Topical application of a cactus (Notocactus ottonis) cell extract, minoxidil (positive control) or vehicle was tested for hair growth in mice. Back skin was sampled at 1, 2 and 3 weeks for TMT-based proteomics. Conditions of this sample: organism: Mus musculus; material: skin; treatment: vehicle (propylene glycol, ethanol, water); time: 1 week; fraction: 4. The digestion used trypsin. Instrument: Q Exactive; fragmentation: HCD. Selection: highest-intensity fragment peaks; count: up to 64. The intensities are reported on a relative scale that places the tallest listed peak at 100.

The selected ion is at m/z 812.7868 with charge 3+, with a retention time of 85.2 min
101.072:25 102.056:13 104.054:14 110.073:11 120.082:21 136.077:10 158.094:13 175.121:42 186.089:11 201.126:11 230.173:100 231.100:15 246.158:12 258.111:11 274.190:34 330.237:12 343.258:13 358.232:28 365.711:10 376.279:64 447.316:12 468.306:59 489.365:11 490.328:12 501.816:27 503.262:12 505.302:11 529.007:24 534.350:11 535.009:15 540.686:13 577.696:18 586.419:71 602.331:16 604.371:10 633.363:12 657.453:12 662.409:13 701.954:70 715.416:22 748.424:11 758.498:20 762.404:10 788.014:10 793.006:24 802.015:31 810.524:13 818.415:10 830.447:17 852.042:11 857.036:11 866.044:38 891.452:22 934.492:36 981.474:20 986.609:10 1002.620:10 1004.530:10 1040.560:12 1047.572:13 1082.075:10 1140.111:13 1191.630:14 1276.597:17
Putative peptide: [+229.1629]-QFQEELAIMDK[+229.1629]EIEVR
Estimated confidence: 99%
Modified residues: a TMT 6/10/11-plex tag on the N-terminus and a TMT 6/10/11-plex tag on K11
Molecular formula: C102[13C]8H180N24[15N]2O33S
Precursor mass error: +10.2 ppm
Share of listed intensity explained: 31%
Interpreted peaks:
175.12 y1
274.19 y2
1002.62 y6
501.82 y6(2+)
358.23 b1
505.30 b2
633.36 b3
762.40 b4
891.45 b5
1004.53 b6
1082.08 b14(2+)
158.09 y1-NH3
330.24 a1
101.07 imm. Q
102.06 imm. E
104.05 imm. M
120.08 imm. F
230.17 tag ion